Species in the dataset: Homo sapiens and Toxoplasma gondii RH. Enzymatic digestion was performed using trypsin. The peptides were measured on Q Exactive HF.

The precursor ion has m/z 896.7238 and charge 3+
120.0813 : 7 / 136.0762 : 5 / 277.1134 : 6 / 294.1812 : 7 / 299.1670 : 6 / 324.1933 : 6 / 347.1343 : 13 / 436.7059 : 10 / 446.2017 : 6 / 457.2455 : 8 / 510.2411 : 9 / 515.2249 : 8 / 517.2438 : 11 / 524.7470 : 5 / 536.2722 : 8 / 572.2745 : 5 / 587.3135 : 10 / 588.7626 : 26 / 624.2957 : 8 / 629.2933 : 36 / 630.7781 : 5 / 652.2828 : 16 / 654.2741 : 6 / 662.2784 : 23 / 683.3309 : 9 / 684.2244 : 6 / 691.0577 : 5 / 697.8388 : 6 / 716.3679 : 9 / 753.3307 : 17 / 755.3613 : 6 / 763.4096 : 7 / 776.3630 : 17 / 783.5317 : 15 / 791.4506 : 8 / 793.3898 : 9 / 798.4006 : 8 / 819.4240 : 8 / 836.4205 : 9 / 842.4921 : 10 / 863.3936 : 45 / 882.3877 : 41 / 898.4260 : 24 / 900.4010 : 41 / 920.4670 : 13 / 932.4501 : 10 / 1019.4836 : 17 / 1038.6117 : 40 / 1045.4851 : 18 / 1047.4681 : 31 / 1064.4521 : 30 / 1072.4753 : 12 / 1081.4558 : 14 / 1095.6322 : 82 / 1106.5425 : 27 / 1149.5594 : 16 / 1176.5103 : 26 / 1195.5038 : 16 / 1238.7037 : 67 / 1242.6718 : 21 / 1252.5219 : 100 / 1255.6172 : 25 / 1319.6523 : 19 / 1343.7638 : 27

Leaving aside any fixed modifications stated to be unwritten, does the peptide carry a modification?
Yes. To be listed: oxidation on M10 and dioxidation on W14.

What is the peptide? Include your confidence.
DVYHHTFFEM(ox)LGNW(diox)SFGDYFK
Certainty: highly likely, 90%

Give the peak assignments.
y10 = 1252.5219, y7 = 863.3936, b7-18 = 882.3877, b7 = 900.4010, y5 = 629.2933, b8 = 1047.4681, b9 = 1176.5103, b9(2+) = 588.7626, b10(2+) = 662.2784, b6 = 753.3307, y6 = 776.3630, b5 = 652.2828, y9 = 1195.5038, y8 = 1081.4558, y3 = 457.2455, b4 = 515.2249, y2 = 294.1812, immonium F = 120.0813, immonium Y = 136.0762, y4 = 572.2745

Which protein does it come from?
Alanine--tRNA ligase (TGVEG_219540, V4Z4M5, Toxoplasma gondii), residues 353 to 373 (other genes whose proteins hold it: 1).

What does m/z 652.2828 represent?
The peak at m/z 652.2828 is b5: the first 5 residues (DVYHH), charge 1+.